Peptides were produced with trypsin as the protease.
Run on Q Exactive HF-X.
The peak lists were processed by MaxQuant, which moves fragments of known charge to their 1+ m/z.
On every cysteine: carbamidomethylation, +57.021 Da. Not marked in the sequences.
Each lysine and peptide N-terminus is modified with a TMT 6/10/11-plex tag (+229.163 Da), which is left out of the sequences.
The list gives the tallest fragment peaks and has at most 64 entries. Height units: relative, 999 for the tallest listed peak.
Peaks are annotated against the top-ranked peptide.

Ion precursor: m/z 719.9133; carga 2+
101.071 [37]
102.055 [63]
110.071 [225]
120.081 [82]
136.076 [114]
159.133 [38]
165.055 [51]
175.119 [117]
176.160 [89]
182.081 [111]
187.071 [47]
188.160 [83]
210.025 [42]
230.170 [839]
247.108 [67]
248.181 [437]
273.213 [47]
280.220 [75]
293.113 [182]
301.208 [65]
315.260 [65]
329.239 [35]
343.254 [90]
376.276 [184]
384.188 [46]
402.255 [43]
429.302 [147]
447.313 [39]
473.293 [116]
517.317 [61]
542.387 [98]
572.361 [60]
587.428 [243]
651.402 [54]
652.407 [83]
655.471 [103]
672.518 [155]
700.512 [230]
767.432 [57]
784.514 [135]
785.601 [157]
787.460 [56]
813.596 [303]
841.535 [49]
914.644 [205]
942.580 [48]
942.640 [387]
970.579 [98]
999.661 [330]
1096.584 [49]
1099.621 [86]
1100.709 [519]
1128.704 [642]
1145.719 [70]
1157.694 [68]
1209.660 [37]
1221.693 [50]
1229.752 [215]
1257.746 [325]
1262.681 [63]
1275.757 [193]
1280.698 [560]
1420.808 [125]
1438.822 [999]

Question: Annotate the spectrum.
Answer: precursor at 1438.822 | intact tag at 230.170 | b6 at 1128.704 | a6 at 1100.709 | b4 at 942.640 | b5 at 999.661 | b7 at 1257.746 | b3 at 813.596 | b1 at 587.428 | b2 at 700.512 | a7 at 1229.752 | a4 at 914.644 | y2-H2O at 293.113 | a3 at 785.601 | a2 at 672.518 | Y immonium at 136.076 | y1 at 182.081 | E immonium at 102.055

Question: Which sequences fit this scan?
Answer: KLLEGEEY
Probability correct: 99%

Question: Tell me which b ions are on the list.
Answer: b1, b2, b3, b4, b5, b6 and b7.

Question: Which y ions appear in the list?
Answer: y1.